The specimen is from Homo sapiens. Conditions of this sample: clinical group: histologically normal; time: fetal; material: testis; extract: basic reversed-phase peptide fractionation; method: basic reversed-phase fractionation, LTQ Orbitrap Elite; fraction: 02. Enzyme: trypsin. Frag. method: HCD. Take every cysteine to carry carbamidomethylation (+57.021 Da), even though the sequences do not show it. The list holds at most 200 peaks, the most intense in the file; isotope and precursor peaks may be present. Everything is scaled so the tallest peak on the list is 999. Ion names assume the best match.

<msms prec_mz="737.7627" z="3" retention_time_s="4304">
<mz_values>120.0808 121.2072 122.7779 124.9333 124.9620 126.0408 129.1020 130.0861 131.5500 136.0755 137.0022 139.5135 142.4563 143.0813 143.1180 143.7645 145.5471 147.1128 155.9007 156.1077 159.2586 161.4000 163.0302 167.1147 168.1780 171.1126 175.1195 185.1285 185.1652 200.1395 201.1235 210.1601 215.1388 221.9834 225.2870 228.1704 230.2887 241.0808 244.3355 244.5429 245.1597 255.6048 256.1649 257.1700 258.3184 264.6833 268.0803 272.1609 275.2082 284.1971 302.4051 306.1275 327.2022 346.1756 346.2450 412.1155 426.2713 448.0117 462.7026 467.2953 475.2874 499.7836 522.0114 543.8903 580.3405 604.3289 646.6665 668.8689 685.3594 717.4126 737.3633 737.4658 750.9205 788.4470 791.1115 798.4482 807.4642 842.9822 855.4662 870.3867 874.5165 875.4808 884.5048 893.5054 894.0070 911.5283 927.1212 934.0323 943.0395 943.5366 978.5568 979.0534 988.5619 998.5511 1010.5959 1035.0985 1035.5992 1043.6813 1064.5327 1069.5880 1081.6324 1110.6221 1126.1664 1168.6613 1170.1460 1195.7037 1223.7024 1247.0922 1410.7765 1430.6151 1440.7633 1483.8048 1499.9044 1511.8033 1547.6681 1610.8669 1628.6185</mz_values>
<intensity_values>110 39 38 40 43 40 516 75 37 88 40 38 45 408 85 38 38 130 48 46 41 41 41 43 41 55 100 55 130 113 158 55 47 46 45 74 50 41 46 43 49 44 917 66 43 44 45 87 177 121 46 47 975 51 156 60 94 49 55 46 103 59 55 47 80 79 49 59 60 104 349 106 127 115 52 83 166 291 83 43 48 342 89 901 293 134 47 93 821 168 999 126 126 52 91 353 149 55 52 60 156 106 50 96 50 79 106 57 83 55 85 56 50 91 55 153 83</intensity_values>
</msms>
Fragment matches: 147.1128 = y(1); 275.2082 = y(2); 346.2450 = y(3); 475.2874 = y(4); 604.3289 = y(5); 717.4126 = y(6); 788.4470 = y(7); 875.4808 = y(8); 988.5619 = y(9); 750.9205 = y(13)++; 807.4642 = y(14)++; 842.9822 = y(15)++; 893.5054 = y(16)++; 943.0395 = y(17)++; 978.5568 = y(18)++; 1035.0985 = y(19)++; 143.0813 = b(1); 256.1649 = b(2); 327.2022 = b(3); 426.2713 = b(4); 1110.6221 = b(10); 1223.7024 = b(11); 129.1020 = y(1)-H2O; 130.0861 = y(1)-NH3; 1483.8048 = y(13)-NH3; 884.5048 = y(16)-H2O++; 934.0323 = y(17)-H2O++; 580.3405 = b(6)-H2O; 228.1704 = a(2); 143.1180 = int(AV-CO); 171.1126 = int(AV); 185.1285 = int(LA); 200.1395 = int(AK); 201.1235 = int(VT); 272.1609 = int(AVT); 284.1971 = int(LAV); 257.1700 = b(2) isotope; 894.0070 = y(16)++ isotope; 943.5366 = y(17)++ isotope; 979.0534 = y(18)++ isotope; 1035.5992 = y(19)++ isotope
Best match: (carb)-VLAVTAIRENLISALEEAKK
P(correct): 0.99
Chemical formula: C97H171N27O31
Calculated monoisotopic mass: 2210.2634 Da
Error: +1.3 ppm
Intensity explained: 67%
Bond coverage: 17 of 19
Source protein: Trifunctional purine biosynthetic protein adenosine-3 (GART, P22102)
Measured neutral mass: 2210.266 Da